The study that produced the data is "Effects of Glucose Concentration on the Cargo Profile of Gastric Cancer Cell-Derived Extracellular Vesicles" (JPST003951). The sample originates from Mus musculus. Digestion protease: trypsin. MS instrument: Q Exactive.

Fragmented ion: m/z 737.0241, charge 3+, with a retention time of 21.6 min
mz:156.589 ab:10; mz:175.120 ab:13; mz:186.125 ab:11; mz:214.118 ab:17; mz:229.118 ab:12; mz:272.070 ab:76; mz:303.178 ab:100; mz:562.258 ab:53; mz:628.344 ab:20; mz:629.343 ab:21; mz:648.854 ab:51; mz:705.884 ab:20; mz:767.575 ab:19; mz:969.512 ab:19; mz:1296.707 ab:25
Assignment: [-17.0265]-QC[+57.0215]VENADLPEGEKKPIDQR
Confidence in the match: 0.90
Mods: cyclisation to pyroglutamate on the N-terminus and carbamidomethylation on C2
Chemical formula: C92H149N27O34S
Calculated monoisotopic mass: 2208.0481 Da
Mass error: +1.1 ppm
Matched intensity: 68%
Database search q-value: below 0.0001
Protein: 26S proteasome non-ATPase regulatory subunit 1 (Psmd1, Q3TXS7)
Location: 111-129
Taxon: Mus musculus
Precursor neutral mass: 2208.050 Da
Stretches of unproven order: Q1-C2, V3-L8, P9-K14, P15-D17
Marked peaks: 175.120 (y(1)), 303.178 (y(2)), 628.344 (y(5)), 1296.707 (y(11)), 648.854 (y(11)^2), 969.512 (y(17)^2), 272.070 (b(2)), 229.118 (int(VE))